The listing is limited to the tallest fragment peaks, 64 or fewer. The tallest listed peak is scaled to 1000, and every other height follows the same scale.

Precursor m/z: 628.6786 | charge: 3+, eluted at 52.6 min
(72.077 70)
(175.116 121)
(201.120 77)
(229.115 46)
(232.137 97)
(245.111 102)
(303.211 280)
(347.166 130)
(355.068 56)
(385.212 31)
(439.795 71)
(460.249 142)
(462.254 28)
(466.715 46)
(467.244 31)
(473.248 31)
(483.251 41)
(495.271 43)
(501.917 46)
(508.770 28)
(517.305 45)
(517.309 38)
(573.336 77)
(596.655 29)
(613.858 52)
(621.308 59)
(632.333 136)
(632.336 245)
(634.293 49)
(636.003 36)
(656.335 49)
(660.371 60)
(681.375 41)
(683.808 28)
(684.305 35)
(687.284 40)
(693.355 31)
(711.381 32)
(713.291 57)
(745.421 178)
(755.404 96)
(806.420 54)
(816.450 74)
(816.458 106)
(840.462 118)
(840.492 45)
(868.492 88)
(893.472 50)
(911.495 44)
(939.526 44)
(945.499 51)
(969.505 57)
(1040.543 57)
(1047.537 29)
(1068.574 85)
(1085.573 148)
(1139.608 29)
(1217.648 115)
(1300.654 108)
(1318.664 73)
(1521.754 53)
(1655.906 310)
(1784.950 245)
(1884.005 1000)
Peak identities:
303.211	y2 +KR
517.309	y4 +VD
632.336	y5 +D
745.421	y6 +I
816.458	y7 +A
945.499	y8 +E
473.248	y8^2+
508.770	y9^2+ +A
1655.906	y15
1784.950	y16 +E
229.115	b2 +VE
755.404	b7
868.492	b8 +L
939.526	b9 +A
1068.574	b10 +E
1139.608	b11 +A
840.492	a8
1884.005	precursor
Rank 1: VEVRPSSLAEAIDVDKR - 99%
Formula: C80H138N24O28 | Intensity explained: 50% | Bonds covered: 10 of 16 | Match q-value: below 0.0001 | Species: Cuniculiplasma divulgatum

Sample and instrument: The sample under study is from Cuniculiplasma divulgatum. The sample: strain: S5 (JCM 30642T); material: cells; medium: modified DSMZ medium 88. Proteins were cut into peptides with trypsin.